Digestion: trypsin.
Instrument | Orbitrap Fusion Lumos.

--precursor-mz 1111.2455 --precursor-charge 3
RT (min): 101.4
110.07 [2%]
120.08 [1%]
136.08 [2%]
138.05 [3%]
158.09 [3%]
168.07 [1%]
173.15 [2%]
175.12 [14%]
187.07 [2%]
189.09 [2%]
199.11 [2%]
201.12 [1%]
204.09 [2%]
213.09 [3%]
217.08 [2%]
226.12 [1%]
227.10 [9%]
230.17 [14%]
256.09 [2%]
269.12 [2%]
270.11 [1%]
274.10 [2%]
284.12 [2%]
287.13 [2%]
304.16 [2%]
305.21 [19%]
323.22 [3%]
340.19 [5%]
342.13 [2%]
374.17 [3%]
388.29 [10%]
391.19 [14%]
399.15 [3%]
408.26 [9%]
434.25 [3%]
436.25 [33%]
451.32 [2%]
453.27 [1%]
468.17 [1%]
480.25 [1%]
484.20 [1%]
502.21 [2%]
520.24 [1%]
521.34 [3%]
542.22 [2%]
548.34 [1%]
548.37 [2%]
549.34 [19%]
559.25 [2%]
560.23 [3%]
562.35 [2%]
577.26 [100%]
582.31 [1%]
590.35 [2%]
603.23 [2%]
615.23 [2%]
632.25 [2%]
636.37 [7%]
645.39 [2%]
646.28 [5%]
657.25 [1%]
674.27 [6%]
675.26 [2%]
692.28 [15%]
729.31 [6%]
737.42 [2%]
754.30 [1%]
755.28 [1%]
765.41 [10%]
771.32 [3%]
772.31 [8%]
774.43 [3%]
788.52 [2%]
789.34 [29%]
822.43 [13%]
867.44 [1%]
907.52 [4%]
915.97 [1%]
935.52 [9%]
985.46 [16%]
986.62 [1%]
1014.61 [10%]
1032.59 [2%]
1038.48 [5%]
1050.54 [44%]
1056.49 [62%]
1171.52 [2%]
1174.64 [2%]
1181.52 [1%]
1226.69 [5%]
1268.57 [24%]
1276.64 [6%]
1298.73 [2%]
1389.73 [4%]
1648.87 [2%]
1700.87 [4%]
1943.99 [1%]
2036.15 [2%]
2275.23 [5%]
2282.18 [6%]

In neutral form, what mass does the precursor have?
3330.715 Da, which is the difference m/z − 1.00728 multiplied by 3.

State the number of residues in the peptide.
Residue count: 25.

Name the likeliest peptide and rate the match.
[TMTpro]-MISEGLDPELLEK[TMTpro]PDAPVPN[Deamidated]GESER
Est. probability: 99%

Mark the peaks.
y1+ (175.12), y2+ (304.16), y3+ (391.19), y4+ (520.24), y5+ (577.26), y6+ (692.28), y7+ (789.34), y9+ (985.46), y10+ (1056.49), y11+ (1171.52), y12+ (1268.57), y13+ (1700.87), y18+ (2282.18), b1+ (436.25), b2+ (549.34), b3+ (636.37), b4+ (765.41), b5+ (822.43), b6+ (935.52), b7+ (1050.54), b9+ (1276.64), b10+ (1389.73), b13++ (1032.59), y1-NH3+ (158.09), y2-NH3+ (287.13), y3-NH3+ (374.17), y5-H2O+ (559.25), y5-NH3+ (560.23), y6-H2O+ (674.27), y6-NH3+ (675.26), y7-H2O+ (771.32), y7-NH3+ (772.31), y10-H2O+ (1038.48), a1+ (408.26), a2+ (521.34), a4+ (737.42), a6+ (907.52), int EG (187.07), int SE-CO (189.09), int PE-CO (199.11), int IS (201.12), int DP (213.09), int SE (217.08), int PE (227.10), int SEG-H2O (256.09), int PN[Deamidated]G (270.11), int SEG (274.10), int PDA (284.12), int PEL (340.19), int DPE (342.13), int PN[Deamidated]GE (399.15), int PELL (453.27), int PDAPV (480.25), int EK[TMTpro] (562.35), int PELLE (582.31), int PN[Deamidated]GESE (615.23), int K[TMTpro]PD (645.39), int EK[TMTpro]PD (774.43), int LLEK[TMTpro] (788.52), int PELLEK[TMTpro] (1014.61), cleaved tag (305.21)

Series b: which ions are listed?
b1, b2, b3, b4, b5, b6, b7, b9, b10 and b13.